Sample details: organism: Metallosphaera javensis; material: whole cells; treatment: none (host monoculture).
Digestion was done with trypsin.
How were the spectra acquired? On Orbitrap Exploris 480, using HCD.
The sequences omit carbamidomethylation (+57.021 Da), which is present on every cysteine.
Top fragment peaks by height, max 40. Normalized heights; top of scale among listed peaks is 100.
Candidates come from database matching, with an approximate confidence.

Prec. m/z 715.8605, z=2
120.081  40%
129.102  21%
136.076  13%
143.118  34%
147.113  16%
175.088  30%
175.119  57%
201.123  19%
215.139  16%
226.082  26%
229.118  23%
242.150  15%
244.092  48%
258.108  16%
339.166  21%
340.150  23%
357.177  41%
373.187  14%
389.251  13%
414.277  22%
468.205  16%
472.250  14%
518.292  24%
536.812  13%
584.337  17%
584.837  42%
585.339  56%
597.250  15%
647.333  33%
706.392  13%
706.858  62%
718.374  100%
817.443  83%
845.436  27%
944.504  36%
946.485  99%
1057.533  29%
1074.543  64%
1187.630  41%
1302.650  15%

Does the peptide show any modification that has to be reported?
No, there is none to report.

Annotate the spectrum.
175.119 (y1); 201.123 (internal-DL-CO); 215.139 (internal-LT); 226.082 (b2-H2O); 229.118 (internal-DL); 242.150 (internal-LQ); 244.092 (b2); 258.108 (internal-QE); 339.166 (b3-H2O); 340.150 (b3-NH3); 357.177 (b3); 389.251 (y3); 468.205 (b4-NH3); 518.292 (y4); 597.250 (b5-NH3); 647.333 (y5); 706.858 (precursor-H2O^2+); 718.374 (y6); 817.443 (y7); 946.485 (y8); 1074.543 (y9); 1187.630 (y10); 1302.650 (y11)

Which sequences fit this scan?
QDLQEVAEELTR
Confidence in the match: 99%

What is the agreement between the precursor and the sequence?
By calculation the m/z is 715.8597, which means an error of +1.1 ppm.